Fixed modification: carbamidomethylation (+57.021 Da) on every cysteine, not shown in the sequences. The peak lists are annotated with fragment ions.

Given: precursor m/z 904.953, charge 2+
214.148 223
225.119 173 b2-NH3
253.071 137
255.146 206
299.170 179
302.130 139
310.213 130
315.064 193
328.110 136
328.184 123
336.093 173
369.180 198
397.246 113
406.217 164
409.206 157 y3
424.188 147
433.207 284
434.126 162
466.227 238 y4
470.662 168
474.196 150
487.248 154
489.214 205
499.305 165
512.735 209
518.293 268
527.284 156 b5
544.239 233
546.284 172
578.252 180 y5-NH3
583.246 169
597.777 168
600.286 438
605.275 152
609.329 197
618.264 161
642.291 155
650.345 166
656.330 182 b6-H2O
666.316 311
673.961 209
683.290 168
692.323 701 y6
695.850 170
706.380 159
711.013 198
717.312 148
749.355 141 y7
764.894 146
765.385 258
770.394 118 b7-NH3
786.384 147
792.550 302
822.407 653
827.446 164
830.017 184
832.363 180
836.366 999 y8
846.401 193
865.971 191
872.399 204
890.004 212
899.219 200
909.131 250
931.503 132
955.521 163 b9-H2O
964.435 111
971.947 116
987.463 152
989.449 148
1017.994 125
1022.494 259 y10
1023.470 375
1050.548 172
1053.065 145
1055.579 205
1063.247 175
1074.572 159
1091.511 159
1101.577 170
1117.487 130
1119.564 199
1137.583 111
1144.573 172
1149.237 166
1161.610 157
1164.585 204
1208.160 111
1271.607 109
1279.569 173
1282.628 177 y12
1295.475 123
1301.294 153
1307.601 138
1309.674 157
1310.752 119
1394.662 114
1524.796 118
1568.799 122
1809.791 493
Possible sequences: {"LQIGDFISVSGPEGDFK": 0.90}
Elemental formula: C82H125N19O27
Share of listed intensity explained: 18%
Bonds covered: 7 of 16
Protein match: Cytochrome b5 reductase 4 (Cyb5r4, Q3TDX8)
Residues: 374-390
Taxon: Mus musculus
Neutral mass: 1807.891 Da
Order not fixed by the main ion series: L1-D5, F6-I7, S8-V9, P12-E13, D15-K17

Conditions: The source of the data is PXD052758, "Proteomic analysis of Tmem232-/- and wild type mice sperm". The sample was obtained from Mus musculus. Sample details: material: sperm from caudal epididymis; time: 8 weeks old; multiplexed genotypes: Tmem232 knockout and wild type. Enzymatic digestion was performed using trypsin. The spectra were recorded on timsTOF Pro. Fragment peaks have been charge-reduced to 1+ wherever their charge could be determined.